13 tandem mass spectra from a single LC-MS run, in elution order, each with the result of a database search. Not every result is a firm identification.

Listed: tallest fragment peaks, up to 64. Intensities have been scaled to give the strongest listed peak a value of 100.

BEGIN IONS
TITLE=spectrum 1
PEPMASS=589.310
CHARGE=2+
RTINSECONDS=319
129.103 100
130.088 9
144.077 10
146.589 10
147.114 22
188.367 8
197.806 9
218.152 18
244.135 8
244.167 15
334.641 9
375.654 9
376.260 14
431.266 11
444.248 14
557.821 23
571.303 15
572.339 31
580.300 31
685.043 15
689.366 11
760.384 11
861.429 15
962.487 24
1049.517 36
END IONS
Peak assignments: y1 +K 147.114, y2 +A 218.152, y4 +VN 431.266, y7 +AEE 760.384, y8 +T 861.429, y9 +T 962.487, y10 +S 1049.517, y1-H2O 129.103, y1-NH3 130.088, prec-H2O^2 580.300
Possible sequences:
#1 KSTTAEEVNAK: firm, 99%
Mods: none
Organism: Acididesulfobacillus acetoxydans

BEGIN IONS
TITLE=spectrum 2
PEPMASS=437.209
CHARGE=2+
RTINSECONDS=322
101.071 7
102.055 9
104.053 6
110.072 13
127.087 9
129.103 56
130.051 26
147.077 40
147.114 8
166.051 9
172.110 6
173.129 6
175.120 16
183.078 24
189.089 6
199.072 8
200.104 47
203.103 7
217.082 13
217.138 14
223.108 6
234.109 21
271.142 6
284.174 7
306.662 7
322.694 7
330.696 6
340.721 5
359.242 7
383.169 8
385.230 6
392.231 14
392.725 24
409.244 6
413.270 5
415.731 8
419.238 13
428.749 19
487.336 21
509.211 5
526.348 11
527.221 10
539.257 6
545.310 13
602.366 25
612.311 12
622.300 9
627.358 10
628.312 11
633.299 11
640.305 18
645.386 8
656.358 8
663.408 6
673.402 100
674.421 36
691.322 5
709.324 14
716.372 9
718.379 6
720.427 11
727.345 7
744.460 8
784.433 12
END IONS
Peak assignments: y1 +Q 147.077, y2 +S 234.109, y6 628.312, b2 +TS 189.089, b4 +GH 383.169, b6 +SG 527.221, b7 +L 640.305, b8 +S 727.345, y1-NH3 130.051, y2-NH3 217.082, b6-H2O 509.211, b7-H2O 622.300, b8-H2O 709.324, a7 612.311, Q immonium 101.071, H immonium 110.072
Possible sequences:
#1 TSGHSGLSQ: firm, 99%
Mods: none
Organism: Acididesulfobacillus acetoxydans

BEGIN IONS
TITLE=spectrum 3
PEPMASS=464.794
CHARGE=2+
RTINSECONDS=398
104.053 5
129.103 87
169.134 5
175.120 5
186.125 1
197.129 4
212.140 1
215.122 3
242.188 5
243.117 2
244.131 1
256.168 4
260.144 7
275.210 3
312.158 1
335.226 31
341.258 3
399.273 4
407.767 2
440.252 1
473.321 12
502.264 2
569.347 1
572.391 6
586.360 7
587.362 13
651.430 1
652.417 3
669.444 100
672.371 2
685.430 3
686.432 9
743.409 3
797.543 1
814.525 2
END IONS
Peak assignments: y1 +R 175.120, y4 +GLK 473.321, y5 +V 572.391, y6 +P 669.444, y6^2 335.226, y7 +K 797.543, y7^2 399.273, b2 +MK 260.144, y6-NH3 652.417, b2-NH3 243.117, int PV-CO 169.134, int PV 197.129, int LK 242.188, M immonium 104.053
Possible sequences:
#1 MKPVGLKR: firm, 99%
Mods: none
Organism: Acididesulfobacillus acetoxydans

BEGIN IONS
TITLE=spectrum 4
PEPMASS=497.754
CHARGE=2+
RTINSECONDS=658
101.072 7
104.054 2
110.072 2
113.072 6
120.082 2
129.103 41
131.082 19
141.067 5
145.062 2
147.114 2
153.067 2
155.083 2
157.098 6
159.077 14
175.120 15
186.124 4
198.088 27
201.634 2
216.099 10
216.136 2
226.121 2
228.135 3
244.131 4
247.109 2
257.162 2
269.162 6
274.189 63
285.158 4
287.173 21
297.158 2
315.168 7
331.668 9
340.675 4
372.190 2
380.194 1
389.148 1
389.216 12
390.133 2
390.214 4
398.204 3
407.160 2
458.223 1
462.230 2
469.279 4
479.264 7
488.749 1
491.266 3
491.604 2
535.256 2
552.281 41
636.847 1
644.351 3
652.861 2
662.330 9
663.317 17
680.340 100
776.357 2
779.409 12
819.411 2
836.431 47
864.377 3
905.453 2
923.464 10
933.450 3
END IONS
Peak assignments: y1 +R 175.120, y2 +V 274.189, y3 +D 389.216, y4 +Y 552.281, y5 +Q 680.340, y5^2 340.675, y6 +V 779.409, y7 +G 836.431, y8 +S 923.464, y8^2 462.230, b2 +AS 159.077, b3 +G 216.099, b4 +V 315.168, y2-NH3 257.162, y3-NH3 372.190, y4-NH3 535.256, y5-H2O 662.330, y5-NH3 663.317, y5-H2O^2 331.668, y7-NH3 819.411, y8-H2O 905.453, b2-H2O 141.067, b3-H2O 198.088, b4-H2O 297.158, a2 131.082, a4 287.173, prec-H2O^2 488.749, int GV-CO 129.103, int SG 145.062, int GV 157.098, int SGV-H2O 226.121, int VQ 228.135, int SGV 244.131, int GVQ 285.158, int QYD 407.160, Q immonium 101.072
Possible sequences:
#1 ASGVQYDVR: firm, 99%
Mods: none
Organism: Acididesulfobacillus acetoxydans

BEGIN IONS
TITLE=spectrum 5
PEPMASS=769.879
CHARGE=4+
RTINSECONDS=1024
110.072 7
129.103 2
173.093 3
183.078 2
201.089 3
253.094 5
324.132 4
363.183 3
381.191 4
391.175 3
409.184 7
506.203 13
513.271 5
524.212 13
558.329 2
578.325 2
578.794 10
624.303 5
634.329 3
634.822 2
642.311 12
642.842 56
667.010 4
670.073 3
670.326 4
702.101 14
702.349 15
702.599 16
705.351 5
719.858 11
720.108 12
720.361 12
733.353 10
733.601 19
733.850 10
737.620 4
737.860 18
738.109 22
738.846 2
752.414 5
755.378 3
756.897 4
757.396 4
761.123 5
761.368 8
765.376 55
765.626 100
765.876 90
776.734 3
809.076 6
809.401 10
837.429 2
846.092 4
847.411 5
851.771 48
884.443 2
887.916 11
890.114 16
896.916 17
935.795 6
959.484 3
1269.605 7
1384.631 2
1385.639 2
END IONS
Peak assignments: y9^2 578.325, y10^2 +E 642.842, y12^2 +ID 756.897, y16^3 667.010, y19^3 +TVE 776.734, y21^3 +PQ 851.771, y22^3 +D 890.114, y23^3 +H 935.795, y23^4 702.101, y24^3 +A 959.484, y24^4 719.858, y25^4 +A 737.620, b2 +EA 201.089, b4 +AH 409.184, b5 +D 524.212, b16^2 896.916, y1-H2O 129.103, y10-NH3^2 634.329, b2-H2O 183.078, b4-H2O 391.175, b5-H2O 506.203, b16-H2O^2 887.916, a2 173.093, a4 381.191, prec-H2O^4 765.376, prec-NH3^4 765.626, int HD 253.094, int AHD 324.132, H immonium 110.072, y23^4 13C 702.349, y23^4 13C2 702.599, y24^4 13C 720.108, y24^4 13C2 720.361, y12^2 13C 757.396, prec-NH3^4 13C 765.876
Possible sequences:
#1 EAAHDPQTVENTRDIDERGYEAIYRK: good, 90%
Mods: none
Organism: Acididesulfobacillus acetoxydans

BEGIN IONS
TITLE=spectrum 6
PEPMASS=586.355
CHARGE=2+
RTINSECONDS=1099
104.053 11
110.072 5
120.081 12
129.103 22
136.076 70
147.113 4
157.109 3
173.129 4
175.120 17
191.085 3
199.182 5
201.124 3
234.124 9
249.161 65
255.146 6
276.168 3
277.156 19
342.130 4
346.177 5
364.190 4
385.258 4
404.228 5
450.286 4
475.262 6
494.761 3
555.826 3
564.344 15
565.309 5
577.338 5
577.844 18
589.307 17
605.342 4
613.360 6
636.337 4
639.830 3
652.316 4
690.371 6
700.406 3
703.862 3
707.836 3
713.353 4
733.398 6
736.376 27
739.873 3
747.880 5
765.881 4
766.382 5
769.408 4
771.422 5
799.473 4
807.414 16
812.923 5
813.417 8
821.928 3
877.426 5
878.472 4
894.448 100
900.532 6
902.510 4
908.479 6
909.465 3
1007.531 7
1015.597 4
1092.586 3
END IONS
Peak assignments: y1 +R 175.120, y8 902.510, y9 +L 1015.597, b6 700.406, b7 +V 799.473, b8 +T 900.532, y1-H2O 157.109, y2-NH3 255.146, prec-H2O^2 577.338, prec-NH3^2 577.844, Y immonium 136.076
Possible sequences:
#1 RLGPYLVTPR: firm, 99%
Mods: none
Organism: Acididesulfobacillus acetoxydans
Likely co-fragmented peptide: YLSAFNAQTR, 2+, precursor 585.80. Ions: y2 276.168, b2 277.156, b3 364.190, y3 404.228, y4 475.262, y5 589.307, y6 736.376, y7 807.414, y8 894.448, y9 1007.531

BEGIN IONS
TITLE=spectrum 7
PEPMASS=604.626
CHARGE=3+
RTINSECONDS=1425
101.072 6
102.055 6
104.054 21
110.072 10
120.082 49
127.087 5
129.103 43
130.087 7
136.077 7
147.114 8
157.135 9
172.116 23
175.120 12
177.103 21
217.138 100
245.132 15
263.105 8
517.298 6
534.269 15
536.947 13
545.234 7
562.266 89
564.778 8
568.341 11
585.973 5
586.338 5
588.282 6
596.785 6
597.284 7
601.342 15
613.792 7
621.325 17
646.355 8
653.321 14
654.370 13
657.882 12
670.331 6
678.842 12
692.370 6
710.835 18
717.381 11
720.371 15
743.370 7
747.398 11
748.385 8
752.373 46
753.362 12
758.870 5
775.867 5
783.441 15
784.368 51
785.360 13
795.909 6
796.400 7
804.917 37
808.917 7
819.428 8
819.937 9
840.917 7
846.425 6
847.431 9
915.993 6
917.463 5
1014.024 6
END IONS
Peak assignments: y1 +K 147.114, y4 +M[Oxidation]M[Oxidation]R 597.284, y6 +HI 847.431, y9^2 +TED 596.785, y10^2 +L 653.321, y11^2 +D 710.835, y12^2 +F 784.368, y13^2 +I 840.917, b2 +MI 245.132, y1-H2O 129.103, y1-NH3 130.087, y9-CH4SO^2 564.778, y10-CH4SO^2 621.325, y12-CH4SO^2 752.373, y13-CH4SO^2 808.917, a2 217.138, E immonium 102.055, M immonium 104.054, H immonium 110.072, F immonium 120.082
Possible sequences:
#1 MIFDLTEDHIM[Oxidation]M[Oxidation]RK: firm, 99%
Mods: oxidation on M11 and oxidation on M12
Organism: Acididesulfobacillus acetoxydans
Likely co-fragmented peptide: ADVLKAQGLAEAEAVEAK, 3+, precursor 605.00. Ions: y5 517.298, y7 717.381, b8 783.441, y8 846.425, y9 917.463

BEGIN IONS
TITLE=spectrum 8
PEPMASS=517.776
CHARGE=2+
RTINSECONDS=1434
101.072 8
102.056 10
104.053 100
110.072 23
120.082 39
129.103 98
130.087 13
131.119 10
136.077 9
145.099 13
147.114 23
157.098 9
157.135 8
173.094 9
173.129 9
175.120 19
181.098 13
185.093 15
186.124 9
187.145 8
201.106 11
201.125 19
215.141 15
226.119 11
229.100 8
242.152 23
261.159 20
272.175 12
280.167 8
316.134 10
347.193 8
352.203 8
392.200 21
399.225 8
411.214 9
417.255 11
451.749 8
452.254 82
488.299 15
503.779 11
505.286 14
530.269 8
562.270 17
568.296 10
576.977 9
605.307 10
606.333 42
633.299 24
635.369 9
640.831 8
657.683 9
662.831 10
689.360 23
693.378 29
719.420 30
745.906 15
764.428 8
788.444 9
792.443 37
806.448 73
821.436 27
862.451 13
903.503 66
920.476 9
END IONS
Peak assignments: y1 +K 147.114, y2 +N 261.159, y3 +M 392.200, y4 +L 505.286, y5 +T 606.333, y6 +I 719.420, y7 +S 806.448, y8 +P 903.503, y8^2 452.254, b2 +MP 229.100, b3 +S 316.134, b5 +IT 530.269, y1-H2O 129.103, y1-NH3 130.087, y7-H2O 788.444, b4-H2O 411.214, a2 201.106, int PS-CO 157.098, int SI-CO 173.129, int PS 185.093, int IT-CO 187.145, int SI 201.125, int IT 215.141, int PSIT 399.225, M immonium 104.053
Possible sequences:
#1 MPSITLMNK: firm, 99%
Mods: none
Organism: Acididesulfobacillus acetoxydans

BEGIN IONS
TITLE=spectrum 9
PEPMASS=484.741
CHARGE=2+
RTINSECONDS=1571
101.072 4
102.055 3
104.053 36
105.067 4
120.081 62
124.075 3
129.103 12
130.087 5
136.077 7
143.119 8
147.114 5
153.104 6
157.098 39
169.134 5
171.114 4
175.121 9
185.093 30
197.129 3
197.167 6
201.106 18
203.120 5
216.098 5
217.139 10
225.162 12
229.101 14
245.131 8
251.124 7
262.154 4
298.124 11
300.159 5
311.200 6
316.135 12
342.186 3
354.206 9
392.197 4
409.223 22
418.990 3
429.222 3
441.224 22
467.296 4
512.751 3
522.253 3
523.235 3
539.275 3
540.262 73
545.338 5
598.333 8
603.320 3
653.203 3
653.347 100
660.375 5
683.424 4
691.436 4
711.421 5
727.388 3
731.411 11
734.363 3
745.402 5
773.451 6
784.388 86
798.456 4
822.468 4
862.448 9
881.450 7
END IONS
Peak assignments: y1 +R 175.121, y2 +S 262.154, y3 +F 409.223, y4 +M 540.262, y5 +L 653.347, y6 +M 784.388, y7 +P 881.450, y7^2 441.224, b2 +SP 185.093, b3 +M 316.135, b4 +L 429.222, y2-NH3 245.131, y3-NH3 392.197, y4-H2O 522.253, y4-NH3 523.235, b3-H2O 298.124, a2 157.098, int PM-CO 201.106, int PM 229.101, int PML 342.186, M immonium 104.053, F immonium 120.081
Possible sequences:
#1 SPMLMFSR: firm, 99%
Mods: none
Organism: Acididesulfobacillus acetoxydans
Likely co-fragmented peptide: FGVRPSTISQMADRLEK, 4+, precursor 484.51. Ions: y1 147.114, y5 660.375, y6 731.411, b7 745.402, y7 862.448

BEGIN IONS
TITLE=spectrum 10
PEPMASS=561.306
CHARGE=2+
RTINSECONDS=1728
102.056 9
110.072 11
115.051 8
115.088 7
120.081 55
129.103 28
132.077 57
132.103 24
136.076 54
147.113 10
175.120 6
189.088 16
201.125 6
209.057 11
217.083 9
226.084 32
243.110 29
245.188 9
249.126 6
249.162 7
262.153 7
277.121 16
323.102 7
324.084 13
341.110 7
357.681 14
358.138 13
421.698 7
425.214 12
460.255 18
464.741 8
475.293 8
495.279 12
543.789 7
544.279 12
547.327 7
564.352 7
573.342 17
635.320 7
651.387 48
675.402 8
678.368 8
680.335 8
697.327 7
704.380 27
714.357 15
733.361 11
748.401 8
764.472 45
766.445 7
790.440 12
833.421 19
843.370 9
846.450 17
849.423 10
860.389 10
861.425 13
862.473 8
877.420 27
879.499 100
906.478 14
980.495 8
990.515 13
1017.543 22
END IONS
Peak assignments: y1 +L 132.103, y2 +I 245.188, y4 +RY 564.352, y5 +S 651.387, y6 +L 764.472, y7 +D 879.499, b2 +NQ 243.110, b3 +D 358.138, b6 +LSR 714.357, b6^2 357.681, b7 +Y 877.420, b8 +I 990.515, y4-NH3 547.327, y7-NH3 862.473, y8-H2O^2 495.279, b2-NH3 226.084, b3-NH3 341.110, b6-NH3 697.327, b7-NH3 860.389, a7 849.423, int LS 201.125, Y immonium 136.076
Possible sequences:
#1 NQDLSRYIL: firm, 99%
Mods: none
Organism: Acididesulfobacillus acetoxydans
Likely co-fragmented peptide: AAFEMIGEVR, 2+, precursor 561.79. Ions: y1 175.120, y4 460.255, y5 573.342, y6 704.380, y7 833.421, y8 980.495

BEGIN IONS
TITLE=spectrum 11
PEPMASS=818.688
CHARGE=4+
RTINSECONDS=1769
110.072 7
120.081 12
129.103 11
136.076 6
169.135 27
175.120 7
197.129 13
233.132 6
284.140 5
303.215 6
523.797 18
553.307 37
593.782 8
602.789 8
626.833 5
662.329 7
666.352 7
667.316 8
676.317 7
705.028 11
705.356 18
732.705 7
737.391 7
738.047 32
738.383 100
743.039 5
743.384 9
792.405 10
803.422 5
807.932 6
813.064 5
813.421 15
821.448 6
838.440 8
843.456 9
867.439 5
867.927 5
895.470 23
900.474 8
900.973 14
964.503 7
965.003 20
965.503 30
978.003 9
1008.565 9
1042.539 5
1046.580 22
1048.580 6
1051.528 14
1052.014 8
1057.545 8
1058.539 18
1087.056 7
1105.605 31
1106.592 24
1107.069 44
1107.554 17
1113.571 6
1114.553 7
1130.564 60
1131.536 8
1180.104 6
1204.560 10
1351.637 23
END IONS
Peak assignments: y2 +RK 303.215, y9 1046.580, y9^2 523.797, b15^2 867.439, b18^3 +LHE 705.028, b19^2 +I 1113.571, b27^3 1042.539, y1-H2O 129.103, b2-CH4SO 197.129, a2 233.132, H immonium 110.072, Y immonium 136.076, b18^3 13C 705.356
Possible sequences:
#1 M[Oxidation]LSSLDKQMLERVADLHEIPQGAYNIRK: speculative, 30%
#2 MLSSLDKQM[Oxidation]LERVADLHEIPQGAYNIRK: speculative, 30%
These differ only in where the modification sits.

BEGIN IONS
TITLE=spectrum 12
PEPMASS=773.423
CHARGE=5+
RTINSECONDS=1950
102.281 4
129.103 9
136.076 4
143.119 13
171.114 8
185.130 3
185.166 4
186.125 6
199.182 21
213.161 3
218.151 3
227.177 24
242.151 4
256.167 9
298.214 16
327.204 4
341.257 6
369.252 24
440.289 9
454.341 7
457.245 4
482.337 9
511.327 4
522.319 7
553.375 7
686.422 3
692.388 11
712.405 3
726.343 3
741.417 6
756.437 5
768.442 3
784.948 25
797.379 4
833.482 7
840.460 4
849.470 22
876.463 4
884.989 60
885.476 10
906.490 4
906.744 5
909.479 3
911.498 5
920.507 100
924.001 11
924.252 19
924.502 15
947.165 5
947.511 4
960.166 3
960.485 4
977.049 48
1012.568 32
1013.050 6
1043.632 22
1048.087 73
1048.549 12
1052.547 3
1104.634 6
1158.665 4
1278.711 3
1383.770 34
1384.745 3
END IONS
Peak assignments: y23^3 876.463, y24^3 +V 909.479, y25^3 +L 947.165, b2 +AV 171.114, b3 +A 242.151, b10 911.498, y1-H2O 129.103, a2 143.119, Y immonium 136.076
Possible sequences:
#1 AVAAQGADKVILVENEQLKNYSTGAYTSALNQVIRK: tentative, 60%
#2 VIQLGENPARVFNVGAVGSDNIRPQELLSRESLER: speculative, 10%
Another sequence also explains some of the peaks.

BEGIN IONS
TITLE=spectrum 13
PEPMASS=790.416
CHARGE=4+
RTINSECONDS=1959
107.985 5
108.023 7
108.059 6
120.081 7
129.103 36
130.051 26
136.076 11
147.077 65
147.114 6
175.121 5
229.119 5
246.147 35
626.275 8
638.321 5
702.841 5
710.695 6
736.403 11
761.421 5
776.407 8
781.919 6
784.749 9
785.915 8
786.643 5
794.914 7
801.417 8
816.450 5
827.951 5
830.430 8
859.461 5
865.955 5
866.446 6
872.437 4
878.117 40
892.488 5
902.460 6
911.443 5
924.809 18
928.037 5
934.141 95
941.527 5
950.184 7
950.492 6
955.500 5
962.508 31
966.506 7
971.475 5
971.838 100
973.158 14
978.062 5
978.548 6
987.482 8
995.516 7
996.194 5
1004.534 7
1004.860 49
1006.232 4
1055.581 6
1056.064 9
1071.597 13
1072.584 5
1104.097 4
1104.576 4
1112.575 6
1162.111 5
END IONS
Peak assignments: y1 +Q 147.077, y2 +V 246.147, y9 859.461, y17^2 785.915, b12^2 638.321, b13^2 +E 702.841, b15^2 +LA 794.914, b16^2 +A 830.430, b17^2 +A 865.955, b20^2 +GAD 987.482, b21^3 +R 710.695, b27^3 878.117, b29^3 +PA 934.141, b30^3 +L 971.838, b31^3 +V 1004.860, y1-NH3 130.051, y2-NH3 229.119, F immonium 120.081
Possible sequences:
#1 ASGGIRTREFAEELAAAGADRLGTSSGPALVQ: good, 90%
Mods: none
Organism: Acididesulfobacillus acetoxydans

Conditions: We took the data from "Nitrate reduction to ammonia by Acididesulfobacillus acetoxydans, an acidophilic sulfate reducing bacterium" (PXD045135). Sample from Acididesulfobacillus acetoxydans. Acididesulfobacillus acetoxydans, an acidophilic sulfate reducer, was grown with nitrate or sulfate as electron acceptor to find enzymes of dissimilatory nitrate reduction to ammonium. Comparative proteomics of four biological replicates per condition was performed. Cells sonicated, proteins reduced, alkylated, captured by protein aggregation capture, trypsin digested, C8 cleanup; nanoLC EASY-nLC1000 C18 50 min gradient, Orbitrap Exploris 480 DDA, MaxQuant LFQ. Protease used: trypsin. How were the spectra acquired? On Orbitrap Exploris 480, using HCD.